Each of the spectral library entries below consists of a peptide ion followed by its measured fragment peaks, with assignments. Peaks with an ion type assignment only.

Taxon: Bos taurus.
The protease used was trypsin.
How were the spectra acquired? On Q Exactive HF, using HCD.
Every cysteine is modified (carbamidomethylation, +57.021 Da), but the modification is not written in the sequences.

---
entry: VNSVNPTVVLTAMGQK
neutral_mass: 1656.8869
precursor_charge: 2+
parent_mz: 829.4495
mz: [147.112, 169.097, 187.108, 202.083, 214.119, 283.140, 301.150, 332.192, 382.207, 400.216, 415.193, 497.235, 534.271, 635.316, 748.400, 820.442, 847.477, 946.550, 1047.583, 1144.633, 1258.669]
intensity: [133, 147, 154, 152, 568, 907, 662, 165, 300, 128, 136, 129, 236, 206, 253, 170, 508, 140, 123, 1000, 528]
ann: ["y1", "internal SV-H2O", "internal SV", "internal NS", "b2", "b3-H2O", "b3", "y3", "b4-H2O", "b4", "internal NSVN", "b5-NH3", "y5", "y6", "y7", "prec-H2O++", "y8", "y9", "y10", "y11", "y12"]
Assignment confidence: confident, 99%